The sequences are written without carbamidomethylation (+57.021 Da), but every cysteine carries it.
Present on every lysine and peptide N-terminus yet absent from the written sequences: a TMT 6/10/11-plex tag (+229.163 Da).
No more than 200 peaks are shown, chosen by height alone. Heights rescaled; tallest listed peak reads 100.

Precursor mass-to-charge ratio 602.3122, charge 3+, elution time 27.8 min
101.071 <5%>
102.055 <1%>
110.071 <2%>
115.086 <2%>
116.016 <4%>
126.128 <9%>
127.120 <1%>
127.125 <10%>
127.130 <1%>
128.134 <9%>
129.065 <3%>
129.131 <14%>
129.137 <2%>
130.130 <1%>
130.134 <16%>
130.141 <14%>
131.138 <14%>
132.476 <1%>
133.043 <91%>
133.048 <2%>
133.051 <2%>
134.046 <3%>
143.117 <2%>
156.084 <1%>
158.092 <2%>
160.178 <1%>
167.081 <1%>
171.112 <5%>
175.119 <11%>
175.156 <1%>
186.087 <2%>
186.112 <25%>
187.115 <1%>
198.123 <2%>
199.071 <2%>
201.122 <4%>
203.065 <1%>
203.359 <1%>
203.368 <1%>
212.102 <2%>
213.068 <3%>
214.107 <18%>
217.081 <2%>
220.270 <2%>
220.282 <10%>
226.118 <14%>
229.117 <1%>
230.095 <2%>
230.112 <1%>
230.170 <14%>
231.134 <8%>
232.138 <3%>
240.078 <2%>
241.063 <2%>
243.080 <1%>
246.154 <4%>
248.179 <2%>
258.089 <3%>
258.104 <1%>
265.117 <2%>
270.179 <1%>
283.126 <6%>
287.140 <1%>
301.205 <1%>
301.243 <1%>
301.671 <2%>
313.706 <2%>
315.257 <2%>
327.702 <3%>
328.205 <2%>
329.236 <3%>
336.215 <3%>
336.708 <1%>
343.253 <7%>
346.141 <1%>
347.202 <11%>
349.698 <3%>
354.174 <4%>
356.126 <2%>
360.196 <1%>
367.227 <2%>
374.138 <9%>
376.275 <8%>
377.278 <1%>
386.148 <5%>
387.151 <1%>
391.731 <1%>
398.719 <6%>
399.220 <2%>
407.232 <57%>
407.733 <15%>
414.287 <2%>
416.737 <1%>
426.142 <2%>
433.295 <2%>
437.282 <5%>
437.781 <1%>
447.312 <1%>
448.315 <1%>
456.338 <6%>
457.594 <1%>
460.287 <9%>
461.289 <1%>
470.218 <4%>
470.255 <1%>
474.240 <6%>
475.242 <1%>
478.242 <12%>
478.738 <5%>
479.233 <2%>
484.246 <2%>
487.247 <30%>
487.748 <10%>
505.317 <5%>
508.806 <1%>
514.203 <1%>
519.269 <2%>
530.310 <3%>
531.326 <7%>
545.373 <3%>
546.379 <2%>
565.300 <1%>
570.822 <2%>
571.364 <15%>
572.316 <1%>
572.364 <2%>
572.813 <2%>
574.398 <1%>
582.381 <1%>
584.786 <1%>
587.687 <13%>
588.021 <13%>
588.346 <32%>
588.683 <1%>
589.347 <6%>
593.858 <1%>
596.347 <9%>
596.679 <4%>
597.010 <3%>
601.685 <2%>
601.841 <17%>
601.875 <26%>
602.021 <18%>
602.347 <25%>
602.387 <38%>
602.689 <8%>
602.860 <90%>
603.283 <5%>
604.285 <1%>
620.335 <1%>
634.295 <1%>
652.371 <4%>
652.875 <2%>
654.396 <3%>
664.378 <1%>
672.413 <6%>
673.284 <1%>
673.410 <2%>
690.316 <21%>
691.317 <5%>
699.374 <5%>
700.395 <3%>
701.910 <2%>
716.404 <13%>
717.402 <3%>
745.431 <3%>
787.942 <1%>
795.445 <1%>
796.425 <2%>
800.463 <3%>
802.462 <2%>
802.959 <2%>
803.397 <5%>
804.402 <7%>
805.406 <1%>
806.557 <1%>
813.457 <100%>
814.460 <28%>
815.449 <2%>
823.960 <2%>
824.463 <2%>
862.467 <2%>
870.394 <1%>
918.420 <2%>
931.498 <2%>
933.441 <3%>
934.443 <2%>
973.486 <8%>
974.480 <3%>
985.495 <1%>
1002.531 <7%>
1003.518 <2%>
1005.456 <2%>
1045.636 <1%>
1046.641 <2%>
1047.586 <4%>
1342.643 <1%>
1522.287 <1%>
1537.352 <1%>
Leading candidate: LLDTQSDISENQGR - high
PTMs: only the fixed ones | Chemical formula: C71[13C]4H126N21[15N]O29 | Monoisotopic mass: 1803.9166 Da | Precursor error: -1.0 ppm | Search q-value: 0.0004 | Precursor neutral mass: 1803.915 Da
Peak identities: 101.071: imm. Q | 102.055: imm. E | 126.128: reporter | 127.120: reporter | 127.125: reporter | 127.130: reporter | 128.134: reporter | 129.131: reporter | 129.137: reporter | 130.130: reporter | 130.134: reporter | 130.141: reporter | 131.138: reporter | 158.092: y(1)-NH3 | 175.119: y(1) | 230.170: tag ion | 315.257: a(1) | 343.253: b(1) | 360.196: y(3) | 456.338: b(2) | 474.240: y(4) | 475.242: y(4) isotope | 571.364: b(3) | 572.364: b(3) isotope | 654.396: b(4)-H2O | 672.413: b(4) | 673.284: y(6)-NH3 | 673.410: b(4) isotope | 690.316: y(6) | 691.317: y(6) isotope | 800.463: b(5) | 803.397: y(7) | 918.420: y(8) | 985.495: b(7)-NH3 | 1002.531: b(7) | 1005.456: y(9)

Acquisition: Sample organism: Oceanidesulfovibrio marinus. Sample conditions: run type: fraction series; strain: CS1; material: cells. The peptides come from proteins digested with trypsin. How were the spectra acquired? On Q Exactive Plus, using HCD.